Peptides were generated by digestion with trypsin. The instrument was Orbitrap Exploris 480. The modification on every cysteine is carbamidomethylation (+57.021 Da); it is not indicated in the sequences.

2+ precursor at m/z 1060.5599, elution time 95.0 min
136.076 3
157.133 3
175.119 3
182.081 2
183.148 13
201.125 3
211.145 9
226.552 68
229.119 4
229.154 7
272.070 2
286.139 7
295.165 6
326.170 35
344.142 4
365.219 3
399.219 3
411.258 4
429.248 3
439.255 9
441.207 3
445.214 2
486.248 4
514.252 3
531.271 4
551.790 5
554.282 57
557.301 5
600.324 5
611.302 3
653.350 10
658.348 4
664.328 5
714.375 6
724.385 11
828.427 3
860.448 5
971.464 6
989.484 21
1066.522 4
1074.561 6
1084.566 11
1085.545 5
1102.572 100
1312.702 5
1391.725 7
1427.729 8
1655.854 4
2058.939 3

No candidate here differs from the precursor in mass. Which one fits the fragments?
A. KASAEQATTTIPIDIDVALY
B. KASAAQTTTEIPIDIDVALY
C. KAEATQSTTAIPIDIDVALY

Option B. Matched fragment ions of the b and y series: 11 for A, 15 for B and 11 for C.

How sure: very high
Ions assigned: [(182.081, "y1"), (295.165, "y2"), (429.248, "b5"), (557.301, "b6"), (658.348, "b7"), (860.448, "b9"), (989.484, "b10"), (1102.572, "b11"), (551.790, "b11^2"), (600.324, "b12^2"), (1312.702, "b13"), (1427.729, "b14"), (714.375, "b14^2"), (1655.854, "b16"), (828.427, "b16^2"), (971.464, "b10-H2O"), (486.248, "b10-H2O^2"), (1084.566, "b11-H2O"), (1085.545, "b11-NH3"), (183.148, "internal IP-CO"), (201.125, "internal ID-CO"), (211.145, "internal IP"), (229.119, "internal ID"), (286.139, "internal DVA"), (326.170, "internal PID"), (344.142, "internal DID"), (439.255, "internal IPID"), (554.282, "internal PIDID"), (653.350, "internal PIDIDV"), (136.076, "imm(Y)")]